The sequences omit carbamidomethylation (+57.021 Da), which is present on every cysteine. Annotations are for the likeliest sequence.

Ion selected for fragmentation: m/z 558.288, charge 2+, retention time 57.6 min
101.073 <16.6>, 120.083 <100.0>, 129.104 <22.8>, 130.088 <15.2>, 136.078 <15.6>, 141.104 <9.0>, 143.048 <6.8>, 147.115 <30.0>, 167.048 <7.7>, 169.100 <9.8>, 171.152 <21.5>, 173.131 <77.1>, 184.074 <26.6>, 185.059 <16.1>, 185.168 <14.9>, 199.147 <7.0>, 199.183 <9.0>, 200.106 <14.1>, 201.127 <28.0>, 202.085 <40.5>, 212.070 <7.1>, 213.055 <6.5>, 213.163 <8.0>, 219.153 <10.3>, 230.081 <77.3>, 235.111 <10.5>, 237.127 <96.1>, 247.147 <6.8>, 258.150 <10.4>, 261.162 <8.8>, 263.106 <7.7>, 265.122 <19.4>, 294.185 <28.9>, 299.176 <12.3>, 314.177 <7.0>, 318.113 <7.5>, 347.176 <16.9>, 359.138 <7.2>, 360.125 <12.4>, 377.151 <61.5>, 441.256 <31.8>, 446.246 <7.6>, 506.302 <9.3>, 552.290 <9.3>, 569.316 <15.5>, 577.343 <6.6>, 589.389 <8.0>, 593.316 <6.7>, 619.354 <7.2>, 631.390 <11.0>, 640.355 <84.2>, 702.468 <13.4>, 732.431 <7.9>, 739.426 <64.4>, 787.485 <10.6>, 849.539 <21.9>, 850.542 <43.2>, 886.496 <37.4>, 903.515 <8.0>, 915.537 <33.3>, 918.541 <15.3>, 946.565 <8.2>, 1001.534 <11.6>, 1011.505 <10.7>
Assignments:
- y1, 147.115
- y2, 294.185
- y3, 441.256
- y4, 569.316
- y5, 640.355
- y6, 739.426
- y7, 886.496
- b2, 230.081
- b3, 377.151
- y1-H2O, 129.104
- y1-NH3, 130.088
- y4-NH3, 552.290
- b2-H2O, 212.070
- b2-NH3, 213.055
- b3-H2O, 359.138
- b3-NH3, 360.125
- a2, 202.085
- int(AQ), 200.106
- int(FV-CO), 219.153
- int(DF-CO), 235.111
- int(FV), 247.147
- int(DF), 263.106
- int(VAQ), 299.176
- int(AQF), 347.176
- int(FVAQ), 446.246
- Imm-Q, 101.073
- Imm-F, 120.083
Leading candidate: NDFVAQFFK (confidence 0.99)
Modified residues: none
Formula: C54H74N12O14
Theoretical neutral mass: 1114.5447 Da
Backbone bonds with an ion: 7 of 8
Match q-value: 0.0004
Neutral mass: 1114.561 Da

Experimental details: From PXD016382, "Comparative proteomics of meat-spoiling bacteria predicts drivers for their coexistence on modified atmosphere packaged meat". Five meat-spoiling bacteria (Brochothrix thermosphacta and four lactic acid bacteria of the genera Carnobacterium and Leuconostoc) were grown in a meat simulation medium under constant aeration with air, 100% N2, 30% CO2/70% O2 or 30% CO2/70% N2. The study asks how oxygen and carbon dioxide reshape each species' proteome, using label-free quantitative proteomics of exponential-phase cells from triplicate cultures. Recorded for this sample: material: bacterial cells; medium: meat simulation medium; time: exponential growth phase. Digest: trypsin. Spectra were recorded on Q Exactive HF-X using HCD fragmentation.